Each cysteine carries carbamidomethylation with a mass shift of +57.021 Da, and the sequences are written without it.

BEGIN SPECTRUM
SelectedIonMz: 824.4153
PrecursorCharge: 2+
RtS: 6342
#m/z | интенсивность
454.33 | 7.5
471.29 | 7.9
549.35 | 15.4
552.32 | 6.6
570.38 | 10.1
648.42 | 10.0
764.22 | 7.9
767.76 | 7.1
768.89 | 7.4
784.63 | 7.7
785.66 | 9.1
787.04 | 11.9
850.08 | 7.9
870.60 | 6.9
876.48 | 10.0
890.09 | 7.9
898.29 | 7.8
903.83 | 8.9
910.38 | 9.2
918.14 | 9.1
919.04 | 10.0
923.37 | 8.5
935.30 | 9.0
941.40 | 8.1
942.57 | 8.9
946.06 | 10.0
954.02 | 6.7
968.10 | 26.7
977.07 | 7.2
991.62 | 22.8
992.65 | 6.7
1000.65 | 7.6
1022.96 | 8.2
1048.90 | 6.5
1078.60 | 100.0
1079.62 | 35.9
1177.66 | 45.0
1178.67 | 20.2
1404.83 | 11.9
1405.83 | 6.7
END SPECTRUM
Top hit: DQGGLVSDDIVTGMIK
Assignment confidence: 90%
Not ruled out: n/a
Mods: none
Calculated monoisotopic mass: 1646.8185 Da
Precursor error: -1.5 ppm
Intensity explained: 60%
Backbone bonds with an ion: 7 of 15
Observed mass: 1646.816 Da
Ions assigned:
mz,ion
549.35,y5
648.42,y6
876.48,y8
991.62,y9
1078.60,y10
1177.66,y11
1404.83,y14
471.29,b5
570.38,b6
1000.65,b10
454.33,b5-NH3
552.32,b6-H2O
992.65,y9 13C
1079.62,y10 13C
1178.67,y11 13C
1405.83,y14 13C

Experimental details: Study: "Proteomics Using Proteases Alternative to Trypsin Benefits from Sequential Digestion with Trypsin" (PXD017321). organism=Schizosaccharomyces pombe OY26. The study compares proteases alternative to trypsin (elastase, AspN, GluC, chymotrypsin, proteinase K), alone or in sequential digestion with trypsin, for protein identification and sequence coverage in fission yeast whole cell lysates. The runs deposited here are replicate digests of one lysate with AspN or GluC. Experimental condition: strain: oy26; material: whole cell lysate; extract: in-gel digest with AspN. The enzyme used for digestion was Asp-N. Acquisition details: instrument LTQ Orbitrap Elite, fragmentation CID. The fragment scans are low resolution (about ±0.5 m/z).